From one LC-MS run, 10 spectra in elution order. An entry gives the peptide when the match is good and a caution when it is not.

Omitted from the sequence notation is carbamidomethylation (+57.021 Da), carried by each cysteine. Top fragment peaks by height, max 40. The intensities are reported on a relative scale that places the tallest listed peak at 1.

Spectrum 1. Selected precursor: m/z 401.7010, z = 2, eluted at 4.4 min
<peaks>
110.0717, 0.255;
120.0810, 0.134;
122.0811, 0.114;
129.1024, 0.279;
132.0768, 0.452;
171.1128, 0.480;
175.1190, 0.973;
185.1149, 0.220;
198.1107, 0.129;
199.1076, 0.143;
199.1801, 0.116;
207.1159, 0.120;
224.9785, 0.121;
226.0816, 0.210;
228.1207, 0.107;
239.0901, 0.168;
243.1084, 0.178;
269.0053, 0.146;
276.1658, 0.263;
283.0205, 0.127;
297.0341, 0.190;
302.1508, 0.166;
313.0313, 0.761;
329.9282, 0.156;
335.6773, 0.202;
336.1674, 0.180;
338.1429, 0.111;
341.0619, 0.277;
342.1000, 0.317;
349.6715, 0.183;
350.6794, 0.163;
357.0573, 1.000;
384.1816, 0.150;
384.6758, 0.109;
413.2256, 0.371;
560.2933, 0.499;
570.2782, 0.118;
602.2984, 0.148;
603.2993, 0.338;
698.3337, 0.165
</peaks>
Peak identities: no assignments
ID: unknown

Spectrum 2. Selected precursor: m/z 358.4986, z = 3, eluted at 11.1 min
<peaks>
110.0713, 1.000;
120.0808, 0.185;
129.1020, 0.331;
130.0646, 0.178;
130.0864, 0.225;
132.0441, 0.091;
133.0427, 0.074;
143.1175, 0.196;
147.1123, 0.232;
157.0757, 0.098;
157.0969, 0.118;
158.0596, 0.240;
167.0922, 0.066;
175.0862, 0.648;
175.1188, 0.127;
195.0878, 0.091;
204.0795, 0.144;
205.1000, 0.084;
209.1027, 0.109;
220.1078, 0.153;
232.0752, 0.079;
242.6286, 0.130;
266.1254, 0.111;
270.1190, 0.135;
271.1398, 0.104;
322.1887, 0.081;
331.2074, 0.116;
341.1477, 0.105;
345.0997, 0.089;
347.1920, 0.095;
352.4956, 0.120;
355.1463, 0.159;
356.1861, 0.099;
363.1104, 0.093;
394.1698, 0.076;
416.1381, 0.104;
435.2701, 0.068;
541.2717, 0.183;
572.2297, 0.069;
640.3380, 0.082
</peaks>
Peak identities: no assignments
ID: no reliable match

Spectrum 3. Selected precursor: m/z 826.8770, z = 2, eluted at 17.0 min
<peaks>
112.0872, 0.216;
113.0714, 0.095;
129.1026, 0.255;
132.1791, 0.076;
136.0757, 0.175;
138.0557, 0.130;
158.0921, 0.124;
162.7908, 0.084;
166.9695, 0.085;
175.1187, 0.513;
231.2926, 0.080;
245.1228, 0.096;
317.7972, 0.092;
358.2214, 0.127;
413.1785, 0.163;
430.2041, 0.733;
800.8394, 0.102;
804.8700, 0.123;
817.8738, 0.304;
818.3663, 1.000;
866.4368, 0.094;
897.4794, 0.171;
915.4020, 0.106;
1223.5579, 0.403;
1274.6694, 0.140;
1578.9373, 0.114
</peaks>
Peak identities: no assignments
ID: not identified

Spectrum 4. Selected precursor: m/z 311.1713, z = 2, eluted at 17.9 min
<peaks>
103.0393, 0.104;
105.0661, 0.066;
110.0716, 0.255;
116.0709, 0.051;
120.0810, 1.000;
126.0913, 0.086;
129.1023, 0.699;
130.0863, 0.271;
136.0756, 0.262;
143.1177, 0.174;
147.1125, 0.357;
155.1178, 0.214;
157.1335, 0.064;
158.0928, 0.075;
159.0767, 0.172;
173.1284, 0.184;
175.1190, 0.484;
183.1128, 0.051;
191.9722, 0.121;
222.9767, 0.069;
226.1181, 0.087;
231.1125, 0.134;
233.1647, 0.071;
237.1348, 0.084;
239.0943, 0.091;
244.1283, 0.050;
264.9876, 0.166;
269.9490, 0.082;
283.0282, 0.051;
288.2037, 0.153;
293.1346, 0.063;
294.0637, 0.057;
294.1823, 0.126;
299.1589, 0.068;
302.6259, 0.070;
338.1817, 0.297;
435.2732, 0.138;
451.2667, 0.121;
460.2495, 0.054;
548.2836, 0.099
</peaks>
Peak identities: no assignments
ID: no peptide assigned

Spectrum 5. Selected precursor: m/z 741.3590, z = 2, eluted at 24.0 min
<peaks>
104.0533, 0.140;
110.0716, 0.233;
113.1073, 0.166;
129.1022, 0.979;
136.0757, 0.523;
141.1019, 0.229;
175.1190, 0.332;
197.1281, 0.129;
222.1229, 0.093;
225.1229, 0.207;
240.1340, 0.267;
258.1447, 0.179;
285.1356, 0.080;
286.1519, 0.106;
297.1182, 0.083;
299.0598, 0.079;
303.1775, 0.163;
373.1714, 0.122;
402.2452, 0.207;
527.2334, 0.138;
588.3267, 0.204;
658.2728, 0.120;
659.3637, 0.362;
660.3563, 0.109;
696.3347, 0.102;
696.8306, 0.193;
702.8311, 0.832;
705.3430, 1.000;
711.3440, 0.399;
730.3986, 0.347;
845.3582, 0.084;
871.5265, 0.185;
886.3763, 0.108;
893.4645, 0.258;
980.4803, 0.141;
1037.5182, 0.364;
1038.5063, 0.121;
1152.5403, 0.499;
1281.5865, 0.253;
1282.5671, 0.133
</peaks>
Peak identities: no assignments
ID: no reliable match

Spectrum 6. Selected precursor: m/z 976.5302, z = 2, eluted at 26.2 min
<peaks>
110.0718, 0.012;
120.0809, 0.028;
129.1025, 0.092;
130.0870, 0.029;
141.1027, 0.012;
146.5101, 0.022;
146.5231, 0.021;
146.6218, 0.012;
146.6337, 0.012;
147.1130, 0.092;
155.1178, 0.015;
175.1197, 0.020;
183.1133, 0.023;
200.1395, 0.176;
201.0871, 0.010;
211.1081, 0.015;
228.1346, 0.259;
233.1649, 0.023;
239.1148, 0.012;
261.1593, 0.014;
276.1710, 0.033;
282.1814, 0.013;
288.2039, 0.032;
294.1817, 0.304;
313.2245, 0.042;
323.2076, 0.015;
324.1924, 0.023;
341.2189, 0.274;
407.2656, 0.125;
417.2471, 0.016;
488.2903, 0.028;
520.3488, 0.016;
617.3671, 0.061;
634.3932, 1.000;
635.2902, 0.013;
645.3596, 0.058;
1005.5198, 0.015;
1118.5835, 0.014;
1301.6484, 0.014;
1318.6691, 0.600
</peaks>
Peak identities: 147.1130 [y1 +K], 294.1817 [y2 +F], 407.2656 [y3 +I], 520.3488 [y4 +L], 634.3932 [y5 +N], 1318.6691 [b11], 129.1025 [y1-H2O], 130.0870 [y1-NH3], 276.1710 [y2-H2O], 617.3671 [y5-NH3], 200.1395 [int NL-CO], 228.1346 [int NL], 233.1649 [int IF-CO], 261.1593 [int IF], 341.2189 [int NLI], 488.2903 [int FNLI], 120.0809 [Imm-F]
ID: MIWVAVIGDWFNLIFK
Chance of being right: 75%

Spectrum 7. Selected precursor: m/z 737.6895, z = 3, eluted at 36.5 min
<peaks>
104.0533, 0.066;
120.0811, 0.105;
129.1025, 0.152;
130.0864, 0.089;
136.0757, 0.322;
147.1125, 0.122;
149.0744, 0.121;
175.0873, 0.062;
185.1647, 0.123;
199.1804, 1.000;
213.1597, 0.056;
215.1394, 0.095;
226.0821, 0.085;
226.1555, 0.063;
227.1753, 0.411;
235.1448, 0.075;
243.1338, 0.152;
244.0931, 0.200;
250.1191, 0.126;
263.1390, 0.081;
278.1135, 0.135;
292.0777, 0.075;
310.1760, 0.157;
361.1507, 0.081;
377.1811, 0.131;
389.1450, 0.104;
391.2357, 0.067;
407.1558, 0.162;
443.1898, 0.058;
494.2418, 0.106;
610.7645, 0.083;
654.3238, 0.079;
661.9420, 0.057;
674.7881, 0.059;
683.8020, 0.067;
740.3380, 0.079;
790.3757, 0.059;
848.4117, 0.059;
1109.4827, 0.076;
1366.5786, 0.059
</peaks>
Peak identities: no assignments
ID: no peptide assigned

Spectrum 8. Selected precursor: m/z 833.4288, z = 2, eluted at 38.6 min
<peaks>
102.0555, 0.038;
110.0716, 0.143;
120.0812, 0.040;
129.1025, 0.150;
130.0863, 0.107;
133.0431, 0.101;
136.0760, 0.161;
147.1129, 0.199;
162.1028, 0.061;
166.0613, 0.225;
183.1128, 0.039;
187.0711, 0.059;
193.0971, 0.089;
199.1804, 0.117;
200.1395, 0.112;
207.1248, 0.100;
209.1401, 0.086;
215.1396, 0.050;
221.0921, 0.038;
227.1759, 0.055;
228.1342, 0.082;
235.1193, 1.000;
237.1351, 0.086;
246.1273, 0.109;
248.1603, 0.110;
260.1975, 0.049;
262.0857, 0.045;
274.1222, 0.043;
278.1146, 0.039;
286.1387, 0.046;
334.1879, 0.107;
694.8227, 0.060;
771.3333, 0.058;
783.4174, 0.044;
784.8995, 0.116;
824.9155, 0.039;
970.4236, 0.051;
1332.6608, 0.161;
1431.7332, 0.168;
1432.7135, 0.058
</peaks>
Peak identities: no assignments
ID: none found

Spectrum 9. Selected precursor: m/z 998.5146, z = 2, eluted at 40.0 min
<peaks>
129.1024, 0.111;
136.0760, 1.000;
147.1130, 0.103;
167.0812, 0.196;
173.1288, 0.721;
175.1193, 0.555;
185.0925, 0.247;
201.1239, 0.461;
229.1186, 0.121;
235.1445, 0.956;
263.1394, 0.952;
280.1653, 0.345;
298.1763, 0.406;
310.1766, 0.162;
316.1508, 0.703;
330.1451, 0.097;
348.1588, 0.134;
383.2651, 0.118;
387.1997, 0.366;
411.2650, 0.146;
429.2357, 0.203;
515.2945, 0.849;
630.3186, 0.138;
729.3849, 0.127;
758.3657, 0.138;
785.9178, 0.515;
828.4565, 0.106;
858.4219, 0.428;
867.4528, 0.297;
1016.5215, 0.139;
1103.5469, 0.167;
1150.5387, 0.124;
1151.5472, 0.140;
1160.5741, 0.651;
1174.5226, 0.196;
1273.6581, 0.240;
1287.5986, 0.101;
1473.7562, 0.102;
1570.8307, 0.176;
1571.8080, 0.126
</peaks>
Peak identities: no assignments
ID: unidentified

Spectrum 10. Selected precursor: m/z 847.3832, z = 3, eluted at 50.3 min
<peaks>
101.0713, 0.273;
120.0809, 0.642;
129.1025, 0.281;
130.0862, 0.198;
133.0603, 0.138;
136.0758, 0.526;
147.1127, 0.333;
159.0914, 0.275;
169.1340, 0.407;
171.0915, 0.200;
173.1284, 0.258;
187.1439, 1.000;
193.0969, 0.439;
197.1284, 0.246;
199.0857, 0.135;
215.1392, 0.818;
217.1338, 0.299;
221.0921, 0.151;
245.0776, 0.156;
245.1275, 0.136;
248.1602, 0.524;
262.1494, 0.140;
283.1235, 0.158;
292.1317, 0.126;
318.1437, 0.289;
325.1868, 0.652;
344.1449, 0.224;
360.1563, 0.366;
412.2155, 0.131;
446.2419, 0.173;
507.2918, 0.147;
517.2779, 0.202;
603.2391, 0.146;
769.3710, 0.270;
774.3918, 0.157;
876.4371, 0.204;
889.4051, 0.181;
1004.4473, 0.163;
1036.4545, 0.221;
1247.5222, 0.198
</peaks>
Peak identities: no assignments
ID: no reliable match

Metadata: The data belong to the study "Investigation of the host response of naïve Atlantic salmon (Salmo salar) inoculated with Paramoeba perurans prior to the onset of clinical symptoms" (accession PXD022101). The material is from Salmo salar. Sample details: material: blood serum. Proteins were subjected to digestion with trypsin. The fragmentation method was HCD, and the measurements were made on Q Exactive.